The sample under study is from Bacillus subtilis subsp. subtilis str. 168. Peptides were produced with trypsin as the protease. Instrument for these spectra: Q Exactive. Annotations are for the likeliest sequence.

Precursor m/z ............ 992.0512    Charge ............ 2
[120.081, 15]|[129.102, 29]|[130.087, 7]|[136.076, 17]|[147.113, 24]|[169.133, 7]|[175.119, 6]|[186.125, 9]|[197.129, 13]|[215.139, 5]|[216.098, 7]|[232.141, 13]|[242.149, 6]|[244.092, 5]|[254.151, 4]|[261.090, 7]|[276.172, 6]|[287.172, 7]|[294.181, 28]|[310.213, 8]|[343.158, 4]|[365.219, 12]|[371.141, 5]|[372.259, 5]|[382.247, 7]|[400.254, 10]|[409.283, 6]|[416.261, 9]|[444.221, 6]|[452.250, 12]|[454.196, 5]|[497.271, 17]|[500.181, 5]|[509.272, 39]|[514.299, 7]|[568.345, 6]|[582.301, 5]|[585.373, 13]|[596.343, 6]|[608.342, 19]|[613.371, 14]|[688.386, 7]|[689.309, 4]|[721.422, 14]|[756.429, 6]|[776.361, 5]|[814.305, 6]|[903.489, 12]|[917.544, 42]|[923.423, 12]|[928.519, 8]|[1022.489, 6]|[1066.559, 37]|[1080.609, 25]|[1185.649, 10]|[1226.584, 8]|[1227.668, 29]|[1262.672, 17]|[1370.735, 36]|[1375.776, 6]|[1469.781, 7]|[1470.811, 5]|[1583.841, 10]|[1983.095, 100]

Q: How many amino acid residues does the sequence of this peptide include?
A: Its length is 18 residues.

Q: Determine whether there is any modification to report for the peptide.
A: Yes, as follows: methylation on E7.

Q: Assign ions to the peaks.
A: 147.11 is y1 | 294.18 is y2 | 365.22 is y3 | 452.25 is y4 | 509.27 is y5 | 608.34 is y6 | 721.42 is y7 | 917.54 is y9 | 1080.61 is y10 | 1227.67 is y11 | 1370.74 is y12 | 1469.78 is y13 | 1583.84 is y14 | 186.13 is b2 | 287.17 is b3 | 400.25 is b4 | 514.30 is b5 | 613.37 is b6 | 756.43 is b7 | 903.49 is b8 | 1066.56 is b9 | 582.30 is b10++ | 1262.67 is b11 | 1375.78 is b12 | 688.39 is b12++ | 129.10 is y1-H2O | 130.09 is y1-NH3 | 276.17 is y2-H2O | 382.25 is b4-H2O | 497.27 is b5-NH3 | 596.34 is b6-NH3 | 372.26 is a4 | 585.37 is a6 | 1983.10 is prec | 169.13 is PV-CO internal | 197.13 is PV internal | 215.14 is TL internal | 216.10 is GSA internal | 310.21 is PVL internal | 409.28 is PVLV internal | 454.20 is E(+14.02)FY internal | 120.08 is imm. F | 136.08 is imm. Y

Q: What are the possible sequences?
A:
- KGTLNVE(+14.02)FYPVLVGSAFK (prob. 90%)

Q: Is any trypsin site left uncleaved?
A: 1 skipped, after K1.

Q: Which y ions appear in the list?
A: y1, y2, y3, y4, y5, y6, y7, y9, y10, y11, y12, y13 and y14.

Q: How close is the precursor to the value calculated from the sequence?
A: Theoretical m/z = 992.0511, thus error = +0.1 ppm.

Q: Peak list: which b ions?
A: b2, b3, b4, b5, b6, b7, b8, b9, b10, b11 and b12.